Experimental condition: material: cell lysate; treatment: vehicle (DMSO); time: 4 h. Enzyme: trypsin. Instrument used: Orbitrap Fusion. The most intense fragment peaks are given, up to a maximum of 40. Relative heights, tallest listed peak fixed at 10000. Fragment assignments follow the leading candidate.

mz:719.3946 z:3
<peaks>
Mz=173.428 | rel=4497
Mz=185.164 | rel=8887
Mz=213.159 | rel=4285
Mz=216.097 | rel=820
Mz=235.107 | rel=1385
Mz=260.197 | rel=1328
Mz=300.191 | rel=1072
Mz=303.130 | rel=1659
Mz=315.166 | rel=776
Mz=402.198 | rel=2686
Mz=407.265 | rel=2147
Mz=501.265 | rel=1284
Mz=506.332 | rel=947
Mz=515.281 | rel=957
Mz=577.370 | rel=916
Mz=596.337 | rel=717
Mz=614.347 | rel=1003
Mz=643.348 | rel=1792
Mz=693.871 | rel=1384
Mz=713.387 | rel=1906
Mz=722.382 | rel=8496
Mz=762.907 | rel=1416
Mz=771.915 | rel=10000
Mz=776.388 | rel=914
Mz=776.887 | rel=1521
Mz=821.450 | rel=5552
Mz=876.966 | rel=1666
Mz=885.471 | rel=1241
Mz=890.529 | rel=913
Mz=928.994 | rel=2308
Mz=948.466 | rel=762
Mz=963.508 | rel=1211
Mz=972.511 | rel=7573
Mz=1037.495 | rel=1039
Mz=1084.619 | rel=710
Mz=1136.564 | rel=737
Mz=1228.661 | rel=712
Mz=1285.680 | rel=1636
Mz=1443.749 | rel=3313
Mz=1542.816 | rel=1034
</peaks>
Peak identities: y2 +LK at 260.20, y3 +F at 407.27, y4 +V at 506.33, y5 +A at 577.37, y8 +EAL at 890.53, y10 +GH at 1084.62, y12 +GS at 1228.66, y13 +G at 1285.68, y13++ at 643.35, y14++ +T at 693.87, y15 +G at 1443.75, y15++ at 722.38, y16 +V at 1542.82, y16++ at 771.92, y17++ +V at 821.45, y18++ +Q at 885.47, y19++ +S at 928.99, y20++ +S at 972.51, b2 +VL at 213.16, b3 +S at 300.19, b5 +SQ at 515.28, b6 +V at 614.35, y16-H2O++ at 762.91, y18-NH3++ at 876.97, y20-H2O++ at 963.51, b6-H2O at 596.34, a2 at 185.16, precursor-H2O+++ at 713.39, internal SQ at 216.10, internal SSQ at 303.13, internal SQV at 315.17, internal SSQV at 402.20
First choice: VLSSQVVGTGGSGHEALAVFLK
Assignment confidence: 0.99
Mods: none; Chemical formula: C96H158N26O30; Calculated monoisotopic mass: 2155.1637 Da; Precursor mass error: -0.8 ppm; Share of listed intensity explained: 87%; Bonds covered: 15 of 21; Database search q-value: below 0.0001; From protein: Dinitrogenase iron-molybdenum cofactor biosynthesis protein (ABID13_003980, A0AA41FDY8); Precursor neutral mass: 2155.162 Da; Residues whose order the peaks leave open: V1-L2, G11-S12, G13-H14, E15-L17, L21-K22